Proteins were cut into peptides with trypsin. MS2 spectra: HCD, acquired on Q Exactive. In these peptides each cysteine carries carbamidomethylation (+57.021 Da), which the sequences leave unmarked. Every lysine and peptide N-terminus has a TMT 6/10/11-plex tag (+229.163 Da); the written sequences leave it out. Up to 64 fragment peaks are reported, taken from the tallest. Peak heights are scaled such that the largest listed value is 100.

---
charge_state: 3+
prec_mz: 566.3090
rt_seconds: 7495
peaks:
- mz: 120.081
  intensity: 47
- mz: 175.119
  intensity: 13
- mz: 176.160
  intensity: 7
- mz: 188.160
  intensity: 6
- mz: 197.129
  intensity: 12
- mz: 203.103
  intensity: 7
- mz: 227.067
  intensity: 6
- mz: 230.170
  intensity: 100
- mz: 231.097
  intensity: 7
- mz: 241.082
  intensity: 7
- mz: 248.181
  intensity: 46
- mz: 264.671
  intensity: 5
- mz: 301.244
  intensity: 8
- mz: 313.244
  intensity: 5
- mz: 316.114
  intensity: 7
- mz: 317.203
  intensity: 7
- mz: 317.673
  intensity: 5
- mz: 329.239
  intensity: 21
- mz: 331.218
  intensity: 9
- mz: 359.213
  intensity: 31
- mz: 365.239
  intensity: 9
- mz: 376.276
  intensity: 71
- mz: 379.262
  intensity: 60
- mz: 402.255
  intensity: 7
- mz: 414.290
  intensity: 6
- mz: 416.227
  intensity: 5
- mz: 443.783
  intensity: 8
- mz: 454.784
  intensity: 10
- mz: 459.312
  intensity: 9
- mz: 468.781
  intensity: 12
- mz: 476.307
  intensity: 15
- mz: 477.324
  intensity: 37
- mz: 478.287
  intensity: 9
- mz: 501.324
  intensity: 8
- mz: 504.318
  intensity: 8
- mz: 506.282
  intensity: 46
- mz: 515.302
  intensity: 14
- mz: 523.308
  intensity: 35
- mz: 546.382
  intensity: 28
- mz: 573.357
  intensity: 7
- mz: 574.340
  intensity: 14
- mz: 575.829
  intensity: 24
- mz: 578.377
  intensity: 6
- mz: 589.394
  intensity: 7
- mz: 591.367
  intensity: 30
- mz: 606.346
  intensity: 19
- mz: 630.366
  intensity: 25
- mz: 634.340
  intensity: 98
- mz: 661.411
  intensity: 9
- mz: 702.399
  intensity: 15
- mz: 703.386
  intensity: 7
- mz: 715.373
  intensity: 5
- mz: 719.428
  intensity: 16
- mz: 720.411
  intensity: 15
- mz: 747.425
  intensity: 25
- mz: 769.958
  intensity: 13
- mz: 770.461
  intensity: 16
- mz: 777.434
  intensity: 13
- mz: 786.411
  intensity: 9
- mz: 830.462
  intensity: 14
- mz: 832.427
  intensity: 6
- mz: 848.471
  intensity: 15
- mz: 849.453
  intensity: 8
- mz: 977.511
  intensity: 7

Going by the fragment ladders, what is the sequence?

At charge 3+, a precursor m/z of 566.3090 gives a neutral mass of 1695.905 Da.

y ions, from the C-terminus, starting at water plus a proton (19.018):
y1 376.276: +357.258 = K(+229.16)
y2 477.324: +101.048 = T
y3 591.367: +114.043 = N
y4 720.411: +129.044 = E
y5 849.453: +129.042 = E
MH+ - last y ion: 847.46 = residues left unassigned

b ladder from the N-terminus, baseline proton = 1.007:
b1 359.213: +358.206 = E with the terminal +229.16
b2 506.282: +147.069 = F
b3 634.340: +128.058 = Q
b4 747.425: +113.085 = L/I
b5 848.471: +101.046 = T
b6 977.511: +129.040 = E

EFQLTEENTK matches; calculated mass 1695.909 Da. Note that the steps do not separate L from I.

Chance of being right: 0.99
Fragment annotation:
m/z 376.276: y1
m/z 477.324: y2
m/z 591.367: y3
m/z 720.411: y4
m/z 849.453: y5
m/z 359.213: b1
m/z 506.282: b2
m/z 634.340: b3
m/z 747.425: b4
m/z 848.471: b5
m/z 977.511: b6
m/z 459.312: y2-H2O
m/z 573.357: y3-H2O
m/z 574.340: y3-NH3
m/z 702.399: y4-H2O
m/z 703.386: y4-NH3
m/z 832.427: y5-NH3
m/z 416.227: y5-H2O^2
m/z 830.462: b5-H2O
m/z 331.218: a1
m/z 478.287: a2
m/z 606.346: a3
m/z 719.428: a4
m/z 203.103: int(TE-CO)
m/z 231.097: int(TE)
m/z 120.081: immonium F
m/z 230.170: cleaved tag